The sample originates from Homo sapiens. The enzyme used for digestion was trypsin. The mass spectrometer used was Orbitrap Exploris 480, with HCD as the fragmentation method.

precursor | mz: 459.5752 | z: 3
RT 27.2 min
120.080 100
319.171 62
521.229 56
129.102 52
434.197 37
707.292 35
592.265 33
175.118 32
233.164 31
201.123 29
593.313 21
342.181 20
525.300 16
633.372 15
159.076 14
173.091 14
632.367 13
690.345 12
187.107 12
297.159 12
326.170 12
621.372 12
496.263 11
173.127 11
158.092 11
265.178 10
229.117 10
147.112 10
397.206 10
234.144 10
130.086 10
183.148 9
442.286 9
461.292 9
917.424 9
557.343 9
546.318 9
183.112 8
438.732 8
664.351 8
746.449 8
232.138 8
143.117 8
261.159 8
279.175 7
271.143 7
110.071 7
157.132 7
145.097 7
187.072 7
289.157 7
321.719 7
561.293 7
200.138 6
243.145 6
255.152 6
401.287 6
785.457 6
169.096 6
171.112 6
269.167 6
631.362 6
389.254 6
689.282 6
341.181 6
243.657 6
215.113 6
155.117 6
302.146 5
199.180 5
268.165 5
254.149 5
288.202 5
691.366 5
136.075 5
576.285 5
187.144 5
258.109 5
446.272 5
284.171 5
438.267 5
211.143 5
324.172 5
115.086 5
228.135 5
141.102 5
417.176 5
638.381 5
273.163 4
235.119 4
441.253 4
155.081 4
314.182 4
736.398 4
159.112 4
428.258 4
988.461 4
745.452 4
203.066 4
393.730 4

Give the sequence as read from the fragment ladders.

The 3+ precursor ion, m/z 459.5752, has neutral mass 1375.704 Da.

y ions: C-terminus first, starting mass water plus a proton (19.018):
y1 175.118: +156.100 = R
y2 232.138: +57.020 = G
y3 319.171: +87.033 = S
y4 434.197: +115.026 = D
y5 521.229: +87.032 = S
y6 592.265: +71.036 = A
y7 707.292: +115.027 = D
y9 917.424: +210.132 = possibly L/I + P
y10 988.461: +71.037 = A
Step from the last y ion to MH+: 388.25 = residues left unassigned

We read the b series from the N-terminus, starting from a proton (1.007):
b2 261.159: +260.152 = possibly F + L/I
b3 389.254: +128.095 = K
b5 557.343: +168.089 = possibly A + P
b7 785.457: +228.114 = possibly D + L/I, or E + V

From b 557.343, y 917.424 and the neutral mass: 97.05 = P
From b 557.343, y 707.292 and the neutral mass: 113.08 = L/I

Reading, N- to C-terminus: [gap 260.152]KAPLDASDSGR (unresolved stretches are given as masses). Any L could be I.

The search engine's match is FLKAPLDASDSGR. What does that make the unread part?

FL accounts for the 260.152 gap (calc. 260.152).
Total: 1375.710 Da calculated, 1375.704 Da from the precursor.

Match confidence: 0.99
Interpreted peaks:
y1: 175.12
y2: 232.14
y3: 319.17
y4: 434.20
y5: 521.23
y6: 592.27
y7: 707.29
y9: 917.42
y10: 988.46
b2: 261.16
b3: 389.25
b5: 557.34
b5++: 279.18
b7: 785.46
y1-NH3: 158.09
y2-NH3: 215.11
y3-NH3: 302.15
y7-H2O: 689.28
a2: 233.16
internal AP-CO: 141.10
internal AS: 159.08
internal AP: 169.10
internal PL-CO: 183.15
internal DA: 187.07
internal KA: 200.14
internal LD-CO: 201.12
internal SD: 203.07
internal PL: 211.14
internal LD: 229.12
internal PLD: 326.17
internal APLD: 397.21
imm(F): 120.08